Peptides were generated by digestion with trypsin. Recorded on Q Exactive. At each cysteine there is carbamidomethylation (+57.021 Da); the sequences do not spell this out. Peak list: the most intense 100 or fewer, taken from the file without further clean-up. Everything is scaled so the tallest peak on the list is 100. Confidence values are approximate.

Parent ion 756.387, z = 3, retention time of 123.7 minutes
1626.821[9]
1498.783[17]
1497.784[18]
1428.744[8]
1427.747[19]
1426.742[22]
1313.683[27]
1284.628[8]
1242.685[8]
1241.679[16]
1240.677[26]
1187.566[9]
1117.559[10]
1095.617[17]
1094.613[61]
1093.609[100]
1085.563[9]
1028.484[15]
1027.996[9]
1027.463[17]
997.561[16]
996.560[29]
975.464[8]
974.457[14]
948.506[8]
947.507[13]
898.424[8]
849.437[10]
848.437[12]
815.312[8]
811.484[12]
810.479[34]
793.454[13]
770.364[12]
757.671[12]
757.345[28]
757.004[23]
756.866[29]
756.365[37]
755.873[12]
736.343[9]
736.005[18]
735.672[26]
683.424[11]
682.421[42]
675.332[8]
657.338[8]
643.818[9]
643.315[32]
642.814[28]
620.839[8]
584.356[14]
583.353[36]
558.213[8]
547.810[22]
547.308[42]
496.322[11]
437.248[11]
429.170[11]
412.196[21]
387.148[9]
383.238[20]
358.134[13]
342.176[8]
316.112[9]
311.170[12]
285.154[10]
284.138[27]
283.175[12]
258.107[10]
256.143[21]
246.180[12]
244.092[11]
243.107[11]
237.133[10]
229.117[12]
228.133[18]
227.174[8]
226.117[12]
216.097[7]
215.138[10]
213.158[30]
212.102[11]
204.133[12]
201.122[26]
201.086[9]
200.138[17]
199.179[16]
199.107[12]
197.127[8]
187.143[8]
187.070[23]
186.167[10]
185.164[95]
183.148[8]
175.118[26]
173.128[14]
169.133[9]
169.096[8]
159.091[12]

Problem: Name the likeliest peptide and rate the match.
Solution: IVGGQDAEAGEFPWQVSLHVK
ID confidence: 99%
Next best: n/a

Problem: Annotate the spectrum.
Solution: 159.091: imm W; 173.128: int. SL-CO; 185.164: a(2); 186.167: a(2) iso1; 187.070: int. DA; 200.138: int. QV-CO; 201.086: int. AE; 201.122: int. SL; 213.158: b(2); 216.097: int. QD-CO; 228.133: int. QV; 237.133: int. HV; 243.107: int. GGQ; 244.092: int. QD; 246.180: y(2); 256.143: int. PW-CO; 258.107: int. EAG; 283.175: y(5)-H2O²⁺; 284.138: int. PW; 316.112: int. DAE; 342.176: int. VGGQ; 358.134: int. GGQD; 383.238: y(3); 387.148: int. DAEA; 412.196: int. PWQ; 437.248: b(5)-H2O; 496.322: y(4); 547.308: y(9)²⁺; 547.810: y(9)²⁺ iso1; 583.353: y(5); 584.356: y(5) iso1; 620.839: y(10)²⁺; 682.421: y(6); 683.424: y(6) iso1; 770.364: b(8); 793.454: y(7)-NH3; 810.479: y(7); 811.484: y(7) iso1; 898.424: b(10); 996.560: y(8); 997.561: y(8) iso1; 1027.463: b(11); 1027.996: y(19)²⁺; 1093.609: y(9); 1094.613: y(9) iso1; 1095.617: y(9) iso2; 1240.677: y(10); 1241.679: y(10) iso1; 1242.685: y(10) iso2; 1426.742: y(12); 1427.747: y(12) iso1; 1428.744: y(12) iso2; 1497.784: y(13); 1498.783: y(13) iso1; 1626.821: y(14)